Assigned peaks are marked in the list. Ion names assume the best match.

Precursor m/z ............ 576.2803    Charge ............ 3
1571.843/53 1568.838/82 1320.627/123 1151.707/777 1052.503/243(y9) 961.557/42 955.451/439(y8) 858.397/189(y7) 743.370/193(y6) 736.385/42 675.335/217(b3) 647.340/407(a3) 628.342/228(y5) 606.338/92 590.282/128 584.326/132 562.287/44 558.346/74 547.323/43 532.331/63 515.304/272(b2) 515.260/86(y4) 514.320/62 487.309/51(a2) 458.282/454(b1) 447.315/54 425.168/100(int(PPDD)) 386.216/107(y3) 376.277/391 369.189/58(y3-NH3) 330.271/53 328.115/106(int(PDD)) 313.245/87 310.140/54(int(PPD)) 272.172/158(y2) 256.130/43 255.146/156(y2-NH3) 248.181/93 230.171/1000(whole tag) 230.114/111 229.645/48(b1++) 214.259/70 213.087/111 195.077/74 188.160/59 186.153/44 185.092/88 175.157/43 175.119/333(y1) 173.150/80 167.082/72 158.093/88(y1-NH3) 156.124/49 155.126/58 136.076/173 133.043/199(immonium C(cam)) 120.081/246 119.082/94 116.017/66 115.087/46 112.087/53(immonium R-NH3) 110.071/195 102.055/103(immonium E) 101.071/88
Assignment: (tmt)-K(succ)GC(cam)PPDDIENPR
Match confidence: 90%
Elemental formula: C69[13C]4H116N19[15N]O26S
Calculated monoisotopic mass: 1725.8195 Da
Matched intensity: 56%
Cleavages seen: 11 of 11
Protein match: Integrin beta-1 (ITGB1, P05556)
Residues: 73-84
Precursor neutral mass: 1725.819 Da
Residues the ladder does not order: none

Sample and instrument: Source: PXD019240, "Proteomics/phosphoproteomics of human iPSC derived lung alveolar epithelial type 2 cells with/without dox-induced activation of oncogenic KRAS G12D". Organism of origin: Homo sapiens. Recorded for this sample: strain: iPSC line with NKX2-1 GFP and SFTPC tdTomato reporters; material: iPSC-derived alveolar epithelial type 2 cells; genotype: doxycycline-inducible KRAS G12D in AAVS1; extract: whole proteome; tmt mix: doxycycline vs vehicle. Digest: trypsin. The data come from Q Exactive HF-X. Fragment m/z values are singly charged equivalents where a charge could be assigned, and as recorded otherwise.